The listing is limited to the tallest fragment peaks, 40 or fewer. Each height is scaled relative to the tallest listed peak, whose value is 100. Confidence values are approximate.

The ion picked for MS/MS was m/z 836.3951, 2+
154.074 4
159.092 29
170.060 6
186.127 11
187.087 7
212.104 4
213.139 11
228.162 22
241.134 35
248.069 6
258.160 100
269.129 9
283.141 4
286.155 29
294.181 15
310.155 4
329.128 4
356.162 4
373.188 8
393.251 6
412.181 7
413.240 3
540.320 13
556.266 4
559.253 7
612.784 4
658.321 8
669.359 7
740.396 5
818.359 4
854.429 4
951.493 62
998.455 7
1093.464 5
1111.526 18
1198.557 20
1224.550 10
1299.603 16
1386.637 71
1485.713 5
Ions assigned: 294.181 y2 +FK, 393.251 y3 +V, 540.320 y4 +F, 669.359 y5 +E, 740.396 y6 +A, 951.493 y8 +PN, 1111.526 y9 +C(cam), 556.266 y9^2, 1198.557 y10 +S, 1299.603 y11 +T, 1386.637 y12 +S, 1485.713 y13 +V, 286.155 b2 +WV, 373.188 b3 +S, 258.160 a2, 212.104 PN internal, 248.069 SC(cam) internal, 283.141 PNA internal, 412.181 PNAE internal, 559.253 PNAEF internal, 658.321 PNAEFV internal, 159.092 immonium W
Sequence: WVSTSC(cam)PNAEFVFK (99%)
Modified residues: carbamidomethylation on C6
Formula: C77H110N18O22S
Calculated monoisotopic mass: 1670.7763 Da
Intensity explained: 74%
Taxon: Equus caballus
Neutral mass: 1670.776 Da

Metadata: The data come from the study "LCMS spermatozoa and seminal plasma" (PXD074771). Source species: Equus caballus. Recorded for this sample: material: spermatozoa (semen pellet). The digest was prepared with trypsin. Data were collected with HCD fragmentation on Q Exactive HF.